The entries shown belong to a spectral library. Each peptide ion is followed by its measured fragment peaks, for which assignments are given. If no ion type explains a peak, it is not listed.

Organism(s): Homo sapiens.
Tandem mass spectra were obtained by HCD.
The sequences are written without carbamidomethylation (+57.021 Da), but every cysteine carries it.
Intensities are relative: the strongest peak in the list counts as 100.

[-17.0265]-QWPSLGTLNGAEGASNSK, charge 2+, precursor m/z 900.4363
147.113	5	y(1)+
157.098	14	int. PS-CO
167.082	37	int. PS-H2O
185.093	32	int. PS
234.145	16	y(2)+
280.166	25	int. PSL-H2O
298.177	8	int. PSL
348.189	14	y(3)+
355.198	14	int. PSLG
395.172	17	b(3)+
435.221	39	y(4)+
454.210	6	a(4)+
456.247	10	int. PSLGT
464.195	70	b(4)-H2O+
482.205	19	b(4)+
506.260	9	y(5)+
563.280	49	y(6)+
567.293	6	a(5)+
569.333	8	int. PSLGTL
577.280	21	b(5)-H2O+
595.291	6	b(5)+
650.833	6	y(14)-H2O++
652.313	8	b(6)+
659.838	7	y(14)++
674.312	6	y(7)-H2O+
692.322	31	y(7)+
735.346	15	b(7)-H2O+
742.872	39	y(16)-H2O++
751.878	84	y(16)++
753.362	10	b(7)+
763.360	13	y(8)+
820.382	53	y(9)+
848.429	8	b(8)-H2O+
917.404	10	y(10)-NH3+
934.426	74	y(10)+
1030.479	6	y(11)-NH3+
1037.508	7	b(10)+
1047.508	39	y(11)+
1131.532	7	y(12)-NH3+
1148.557	27	y(12)+
1187.569	24	y(13)-H2O+
1205.581	100	y(13)+
1318.665	15	y(14)+
1405.701	11	y(15)+
Confidence: 0.99